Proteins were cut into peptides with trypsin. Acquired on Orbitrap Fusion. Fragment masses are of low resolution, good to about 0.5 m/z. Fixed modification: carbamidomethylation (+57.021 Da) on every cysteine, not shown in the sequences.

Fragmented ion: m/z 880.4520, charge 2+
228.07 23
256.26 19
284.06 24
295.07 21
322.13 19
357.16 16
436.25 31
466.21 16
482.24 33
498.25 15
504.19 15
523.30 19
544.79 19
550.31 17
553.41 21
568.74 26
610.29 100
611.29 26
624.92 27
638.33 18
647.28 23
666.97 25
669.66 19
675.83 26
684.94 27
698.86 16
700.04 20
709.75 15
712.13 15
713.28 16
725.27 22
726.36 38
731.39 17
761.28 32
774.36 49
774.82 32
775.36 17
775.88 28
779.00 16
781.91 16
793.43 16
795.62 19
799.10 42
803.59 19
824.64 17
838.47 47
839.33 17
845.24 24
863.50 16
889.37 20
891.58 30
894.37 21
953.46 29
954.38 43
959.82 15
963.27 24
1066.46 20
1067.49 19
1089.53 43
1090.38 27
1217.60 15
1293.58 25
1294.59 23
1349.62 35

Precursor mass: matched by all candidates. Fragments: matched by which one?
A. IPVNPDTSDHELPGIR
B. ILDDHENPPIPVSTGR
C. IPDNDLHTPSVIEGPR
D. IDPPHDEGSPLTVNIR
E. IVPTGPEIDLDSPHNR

E
b and y ions matched: 3 for A, 2 for B, 3 for C, 3 for D and 10 for E.

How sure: confident
Fragment assignments: [(523.30, "y4"), (610.29, "y5"), (611.29, "y5 iso1"), (725.27, "y6"), (774.36, "y14²⁺"), (838.47, "y7"), (839.33, "y7 iso1"), (953.46, "y8"), (1066.46, "y9"), (1349.62, "y12")]